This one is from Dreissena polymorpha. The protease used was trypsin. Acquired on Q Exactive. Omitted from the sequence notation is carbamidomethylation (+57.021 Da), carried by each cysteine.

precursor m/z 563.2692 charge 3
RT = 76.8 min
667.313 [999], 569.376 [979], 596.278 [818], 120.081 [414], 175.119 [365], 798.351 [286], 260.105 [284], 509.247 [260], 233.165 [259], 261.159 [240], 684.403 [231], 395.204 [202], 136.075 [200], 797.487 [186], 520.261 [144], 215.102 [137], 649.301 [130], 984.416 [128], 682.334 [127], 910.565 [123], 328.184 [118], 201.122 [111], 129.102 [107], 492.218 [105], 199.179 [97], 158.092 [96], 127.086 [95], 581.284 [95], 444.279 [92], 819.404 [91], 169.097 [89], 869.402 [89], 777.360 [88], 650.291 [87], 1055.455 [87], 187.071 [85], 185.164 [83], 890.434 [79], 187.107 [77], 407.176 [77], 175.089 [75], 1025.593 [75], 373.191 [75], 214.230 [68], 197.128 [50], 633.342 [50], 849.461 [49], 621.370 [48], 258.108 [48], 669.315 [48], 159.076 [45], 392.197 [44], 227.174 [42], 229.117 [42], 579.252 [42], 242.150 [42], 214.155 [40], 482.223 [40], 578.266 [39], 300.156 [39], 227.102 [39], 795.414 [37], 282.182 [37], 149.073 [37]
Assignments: 120.081 imm. F, 136.075 imm. Y, 158.092 y1-NH3, 159.076 int(AS), 175.119 y1, 187.071 int(AD), 214.155 int(QI-CO), 233.165 a2, 242.150 int(QI), 258.108 int(ADA), 260.105 int(MQ), 261.159 b2, 300.156 int(IAD), 373.191 int(MQI), 392.197 b3, 395.204 y3, 407.176 int(FMQ), 492.218 y4-NH3, 509.247 y4, 520.261 b4, 578.266 y5-H2O, 579.252 y5-NH3, 596.278 y5, 633.342 b5, 649.301 y6-H2O, 650.291 y6-NH3, 667.313 y6, 798.351 y7, 819.404 b7, 869.402 y8, 890.434 b8, 984.416 y9, 1055.455 y10
Plausible peptides:
1. LFMQIADAMASNGYR, probability 0.99
Mods: none
Molecular formula: C73H114N20O22S2
Calculated monoisotopic mass: 1686.7858 Da
Error: -0.0 ppm
Share of listed intensity explained: 63%
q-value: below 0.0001
Source protein: Alpha-galactosidase (DPMN_107322, A0A9D4K6V2)
Location: 65-79
Precursor neutral mass: 1686.786 Da
Order not fixed by the main ion series: L1-F2, G13-Y14